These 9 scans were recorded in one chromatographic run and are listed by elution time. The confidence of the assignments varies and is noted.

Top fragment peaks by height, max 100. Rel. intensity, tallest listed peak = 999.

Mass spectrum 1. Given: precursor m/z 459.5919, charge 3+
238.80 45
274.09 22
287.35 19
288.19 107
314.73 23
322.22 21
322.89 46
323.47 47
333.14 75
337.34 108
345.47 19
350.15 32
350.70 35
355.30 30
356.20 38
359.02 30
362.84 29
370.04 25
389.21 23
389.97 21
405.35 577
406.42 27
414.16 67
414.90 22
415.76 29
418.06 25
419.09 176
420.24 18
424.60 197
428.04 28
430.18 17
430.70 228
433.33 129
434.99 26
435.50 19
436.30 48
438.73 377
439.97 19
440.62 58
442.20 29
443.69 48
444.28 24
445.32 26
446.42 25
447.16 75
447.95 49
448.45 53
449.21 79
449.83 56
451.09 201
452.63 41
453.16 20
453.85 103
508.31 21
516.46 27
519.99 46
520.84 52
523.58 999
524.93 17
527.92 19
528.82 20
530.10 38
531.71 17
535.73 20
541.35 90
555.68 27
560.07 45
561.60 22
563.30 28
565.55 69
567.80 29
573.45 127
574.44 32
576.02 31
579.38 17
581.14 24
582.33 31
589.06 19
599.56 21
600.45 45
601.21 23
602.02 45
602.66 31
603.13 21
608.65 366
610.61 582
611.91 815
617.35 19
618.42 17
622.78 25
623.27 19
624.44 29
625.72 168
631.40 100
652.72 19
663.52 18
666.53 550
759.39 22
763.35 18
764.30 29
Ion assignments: no assignments
Putative IDs: unassigned

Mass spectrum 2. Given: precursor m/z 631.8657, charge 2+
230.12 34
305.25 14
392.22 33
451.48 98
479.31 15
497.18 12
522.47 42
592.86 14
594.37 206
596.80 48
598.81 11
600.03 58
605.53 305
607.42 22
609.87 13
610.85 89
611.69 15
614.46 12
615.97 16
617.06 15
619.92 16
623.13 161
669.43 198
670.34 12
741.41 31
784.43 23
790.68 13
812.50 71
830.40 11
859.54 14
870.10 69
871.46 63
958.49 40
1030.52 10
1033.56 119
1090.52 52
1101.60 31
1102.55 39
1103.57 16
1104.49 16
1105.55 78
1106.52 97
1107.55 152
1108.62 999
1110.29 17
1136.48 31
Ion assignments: no assignments
Putative IDs: no peptide assigned

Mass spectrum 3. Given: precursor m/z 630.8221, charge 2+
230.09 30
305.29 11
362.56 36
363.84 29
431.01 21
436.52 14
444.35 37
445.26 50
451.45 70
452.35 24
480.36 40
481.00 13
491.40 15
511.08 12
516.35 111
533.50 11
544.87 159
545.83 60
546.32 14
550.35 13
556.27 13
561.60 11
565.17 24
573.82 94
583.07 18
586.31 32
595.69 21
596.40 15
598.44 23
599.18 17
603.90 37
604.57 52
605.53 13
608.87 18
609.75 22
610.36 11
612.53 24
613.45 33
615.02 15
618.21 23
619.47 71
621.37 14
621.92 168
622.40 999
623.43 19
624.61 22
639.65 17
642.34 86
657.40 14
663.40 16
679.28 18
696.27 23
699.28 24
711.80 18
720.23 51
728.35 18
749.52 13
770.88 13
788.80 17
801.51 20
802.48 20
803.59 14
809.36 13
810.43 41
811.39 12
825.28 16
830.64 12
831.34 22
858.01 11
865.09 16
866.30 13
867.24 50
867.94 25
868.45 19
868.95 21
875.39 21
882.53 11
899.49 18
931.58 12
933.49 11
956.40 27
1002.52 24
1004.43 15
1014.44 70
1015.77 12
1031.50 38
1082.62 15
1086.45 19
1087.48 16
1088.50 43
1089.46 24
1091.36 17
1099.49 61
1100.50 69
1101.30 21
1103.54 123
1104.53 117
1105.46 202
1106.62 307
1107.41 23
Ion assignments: y5 = 612.53, y6 +S = 699.28, b7 = 720.23, b9-NH3 = 956.40, precursor-H2O^2+ = 621.92
Putative IDs: {"[Acetyl]-MSTEASARPLR": 0.40, "[TMTpro]-MPEFYNR": 0.05}

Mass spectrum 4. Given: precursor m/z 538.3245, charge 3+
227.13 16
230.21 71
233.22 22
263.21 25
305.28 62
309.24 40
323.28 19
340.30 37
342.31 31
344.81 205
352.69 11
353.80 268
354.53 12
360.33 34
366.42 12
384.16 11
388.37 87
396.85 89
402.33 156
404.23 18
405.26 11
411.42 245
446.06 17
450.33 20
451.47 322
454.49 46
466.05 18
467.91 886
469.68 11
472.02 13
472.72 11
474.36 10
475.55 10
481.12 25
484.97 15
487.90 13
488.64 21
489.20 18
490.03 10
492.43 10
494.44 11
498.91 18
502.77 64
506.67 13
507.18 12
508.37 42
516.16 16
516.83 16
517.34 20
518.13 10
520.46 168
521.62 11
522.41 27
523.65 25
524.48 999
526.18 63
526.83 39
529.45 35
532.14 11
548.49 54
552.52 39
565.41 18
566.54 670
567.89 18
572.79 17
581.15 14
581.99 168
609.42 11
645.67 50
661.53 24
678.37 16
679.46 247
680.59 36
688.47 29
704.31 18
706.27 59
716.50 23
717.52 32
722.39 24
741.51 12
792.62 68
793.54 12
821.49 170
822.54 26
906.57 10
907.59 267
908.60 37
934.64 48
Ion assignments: y1 +K[TMTpro] = 451.47, y2 +T = 552.52, y4^2+ +PG = 353.80, y5 +D = 821.49, y5^2+ = 411.42, b2 +[TMTpro]-VL = 517.34, b3 +Q = 645.67, b4 +F = 792.62, b4^2+ = 396.85, b5 +D = 907.59, b5^2+ = 454.49, b8^2+ +PGT = 581.99, y4-H2O^2+ = 344.81, y5-H2O^2+ = 402.33, b4 M+1 = 793.54, y5 M+1 = 822.54, b5 M+1 = 908.60
Putative IDs: {"[TMTpro]-VLQFDPGTK[TMTpro]": 0.95}
Error: +2.2 ppm

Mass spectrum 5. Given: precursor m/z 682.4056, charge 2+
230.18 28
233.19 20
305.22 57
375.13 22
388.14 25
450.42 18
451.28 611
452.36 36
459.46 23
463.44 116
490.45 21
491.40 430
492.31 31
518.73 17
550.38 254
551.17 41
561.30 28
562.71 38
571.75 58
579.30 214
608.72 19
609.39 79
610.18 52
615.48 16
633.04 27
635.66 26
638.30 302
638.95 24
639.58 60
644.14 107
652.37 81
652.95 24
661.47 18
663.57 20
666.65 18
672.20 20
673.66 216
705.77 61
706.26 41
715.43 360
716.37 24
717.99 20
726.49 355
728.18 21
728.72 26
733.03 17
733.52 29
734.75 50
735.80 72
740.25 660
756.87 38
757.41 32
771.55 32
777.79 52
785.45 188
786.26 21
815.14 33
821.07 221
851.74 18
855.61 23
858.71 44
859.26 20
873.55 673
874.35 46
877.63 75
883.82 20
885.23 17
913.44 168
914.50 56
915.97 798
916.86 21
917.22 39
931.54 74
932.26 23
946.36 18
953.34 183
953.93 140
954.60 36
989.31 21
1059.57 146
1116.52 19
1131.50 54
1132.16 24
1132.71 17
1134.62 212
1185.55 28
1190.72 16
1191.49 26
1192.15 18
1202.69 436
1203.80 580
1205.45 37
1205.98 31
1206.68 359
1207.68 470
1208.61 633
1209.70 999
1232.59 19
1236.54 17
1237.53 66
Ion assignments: no assignments
Putative IDs: no confident match

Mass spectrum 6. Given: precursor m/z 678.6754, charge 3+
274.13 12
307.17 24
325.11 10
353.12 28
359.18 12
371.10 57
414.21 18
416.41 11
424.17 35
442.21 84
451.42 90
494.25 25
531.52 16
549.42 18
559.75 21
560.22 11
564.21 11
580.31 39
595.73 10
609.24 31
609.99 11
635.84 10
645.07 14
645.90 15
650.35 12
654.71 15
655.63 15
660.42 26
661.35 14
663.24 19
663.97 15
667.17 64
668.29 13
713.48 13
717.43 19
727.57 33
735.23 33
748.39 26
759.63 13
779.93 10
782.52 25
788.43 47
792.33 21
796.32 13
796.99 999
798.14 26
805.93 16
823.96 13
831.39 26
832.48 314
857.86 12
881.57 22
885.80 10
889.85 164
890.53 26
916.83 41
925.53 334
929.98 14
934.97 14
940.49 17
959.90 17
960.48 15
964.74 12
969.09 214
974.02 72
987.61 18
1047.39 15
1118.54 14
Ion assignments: no assignments
Putative IDs: none found

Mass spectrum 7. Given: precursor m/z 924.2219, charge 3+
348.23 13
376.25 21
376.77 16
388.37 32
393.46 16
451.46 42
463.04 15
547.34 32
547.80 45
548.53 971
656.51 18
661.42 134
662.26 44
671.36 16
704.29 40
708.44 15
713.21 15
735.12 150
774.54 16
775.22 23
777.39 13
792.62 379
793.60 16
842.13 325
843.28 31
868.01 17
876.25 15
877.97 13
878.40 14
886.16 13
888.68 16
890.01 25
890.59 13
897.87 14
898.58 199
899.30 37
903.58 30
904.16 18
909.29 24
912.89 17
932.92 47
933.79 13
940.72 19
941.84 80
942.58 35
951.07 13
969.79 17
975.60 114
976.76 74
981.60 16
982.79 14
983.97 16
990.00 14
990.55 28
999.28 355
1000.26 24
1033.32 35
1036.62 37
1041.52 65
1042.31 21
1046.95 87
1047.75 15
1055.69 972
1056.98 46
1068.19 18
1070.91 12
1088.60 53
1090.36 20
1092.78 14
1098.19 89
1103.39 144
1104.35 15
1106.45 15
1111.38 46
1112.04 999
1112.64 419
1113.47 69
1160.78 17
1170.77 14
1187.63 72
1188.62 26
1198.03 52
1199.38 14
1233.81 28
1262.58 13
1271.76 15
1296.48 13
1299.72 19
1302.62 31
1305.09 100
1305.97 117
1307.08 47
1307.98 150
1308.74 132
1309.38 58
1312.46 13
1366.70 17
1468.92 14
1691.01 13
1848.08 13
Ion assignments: no assignments
Putative IDs: no reliable match

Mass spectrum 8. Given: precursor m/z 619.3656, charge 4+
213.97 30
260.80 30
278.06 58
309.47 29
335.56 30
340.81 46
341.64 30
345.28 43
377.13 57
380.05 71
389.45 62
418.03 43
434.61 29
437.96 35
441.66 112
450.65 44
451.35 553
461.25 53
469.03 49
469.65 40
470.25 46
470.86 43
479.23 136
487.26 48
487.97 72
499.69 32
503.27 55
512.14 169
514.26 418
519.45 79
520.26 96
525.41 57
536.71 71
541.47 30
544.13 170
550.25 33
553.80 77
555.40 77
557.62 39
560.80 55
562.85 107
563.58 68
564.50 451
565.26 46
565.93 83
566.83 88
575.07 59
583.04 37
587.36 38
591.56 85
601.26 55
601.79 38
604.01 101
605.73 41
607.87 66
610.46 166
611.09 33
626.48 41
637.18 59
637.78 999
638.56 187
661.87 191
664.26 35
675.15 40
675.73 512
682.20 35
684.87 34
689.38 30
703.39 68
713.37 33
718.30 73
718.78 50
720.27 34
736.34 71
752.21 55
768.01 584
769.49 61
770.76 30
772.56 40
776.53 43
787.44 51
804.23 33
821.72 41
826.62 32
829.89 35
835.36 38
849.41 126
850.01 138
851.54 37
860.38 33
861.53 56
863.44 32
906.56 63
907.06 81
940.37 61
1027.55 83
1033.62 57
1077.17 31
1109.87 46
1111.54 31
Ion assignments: y1 +K[TMTpro] = 451.35, y2 +L = 564.50, b11^2+ = 768.01, b12^2+ +Y = 849.41, b6^2+ or y6^2+ = 520.26, b9^2+ or y9^2+ = 661.87
Putative IDs: {"[TMTpro]-EHWNPAIVALVYNVLK[TMTpro]": 0.70}

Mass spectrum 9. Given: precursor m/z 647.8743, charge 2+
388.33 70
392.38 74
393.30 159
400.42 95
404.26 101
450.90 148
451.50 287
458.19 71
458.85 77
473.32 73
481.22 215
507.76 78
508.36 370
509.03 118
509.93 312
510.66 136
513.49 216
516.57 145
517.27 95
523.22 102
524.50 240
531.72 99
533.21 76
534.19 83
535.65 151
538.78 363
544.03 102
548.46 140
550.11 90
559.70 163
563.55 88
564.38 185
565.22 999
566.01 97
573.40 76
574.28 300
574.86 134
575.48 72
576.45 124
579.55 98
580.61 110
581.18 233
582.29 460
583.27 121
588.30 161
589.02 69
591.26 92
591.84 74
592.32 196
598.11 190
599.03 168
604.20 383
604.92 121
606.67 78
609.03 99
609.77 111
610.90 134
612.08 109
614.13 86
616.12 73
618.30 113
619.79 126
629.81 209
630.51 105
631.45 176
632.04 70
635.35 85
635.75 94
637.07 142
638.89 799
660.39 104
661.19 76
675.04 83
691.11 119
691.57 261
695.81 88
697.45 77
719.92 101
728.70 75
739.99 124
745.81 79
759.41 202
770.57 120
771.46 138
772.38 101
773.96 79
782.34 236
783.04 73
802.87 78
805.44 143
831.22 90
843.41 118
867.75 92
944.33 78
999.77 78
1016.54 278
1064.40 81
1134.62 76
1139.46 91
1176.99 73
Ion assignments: no assignments
Putative IDs: unassigned

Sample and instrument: The sample under study is from Mus musculus. The sample: material: retina; mixed conditions: nine mouse strains at 4, 12 and 18 months, both sexes, plus pooled carrier channel. The protease here was trypsin. Spectra were acquired by CID fragmentation; the instrument was Orbitrap Eclipse. Fragment m/z values are accurate only to about 0.5.